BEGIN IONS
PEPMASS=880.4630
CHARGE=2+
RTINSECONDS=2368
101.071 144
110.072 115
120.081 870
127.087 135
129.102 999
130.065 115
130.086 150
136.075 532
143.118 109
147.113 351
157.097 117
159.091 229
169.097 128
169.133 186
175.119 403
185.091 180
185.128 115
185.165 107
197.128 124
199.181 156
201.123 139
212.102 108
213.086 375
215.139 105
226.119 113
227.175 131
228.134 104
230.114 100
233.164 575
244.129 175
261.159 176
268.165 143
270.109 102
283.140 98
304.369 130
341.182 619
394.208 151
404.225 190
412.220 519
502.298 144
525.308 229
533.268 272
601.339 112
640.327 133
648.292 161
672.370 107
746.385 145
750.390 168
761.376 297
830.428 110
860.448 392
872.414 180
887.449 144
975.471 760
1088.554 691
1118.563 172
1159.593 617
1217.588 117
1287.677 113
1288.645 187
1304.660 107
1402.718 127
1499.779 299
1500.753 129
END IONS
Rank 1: FLPDKAIDVLDETGAR (confident)
Formula: C78H126N20O26
Calculated mass: 1758.9152 Da
Share of listed intensity explained: 57%
Bonds covered: 12 of 15
Precursor neutral mass: 1758.911 Da
Order taken from the database: F1-L2, T13-A15
Matched peaks:
175.119	y1
404.225	y4
533.268	y5
648.292	y6
761.376	y7
860.448	y8
975.471	y9
1088.554	y10
1159.593	y11
1287.677	y12
1402.718	y13
1499.779	y14
750.390	y14++
261.159	b2
601.339	b5
672.370	b6
233.164	a2
185.091	PD-CO internal
185.128	AI internal
212.102	TGA-H2O internal
213.086	PD internal
230.114	TGA internal
244.129	DK internal
341.182	PDK internal
412.220	PDKA internal
640.327	PDKAID internal
120.081	imm(F)

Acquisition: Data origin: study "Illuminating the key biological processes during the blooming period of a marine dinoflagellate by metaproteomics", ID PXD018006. organism=Prorocentrum donghaiense. The sample: material: cells (field phytoplankton); setting: coastal sea, dinoflagellate bloom area; extract: tryptic peptides, high-pH reversed-phase fraction. The peptides come from proteins digested with trypsin. How were the spectra acquired? On Q Exactive HF, using HCD.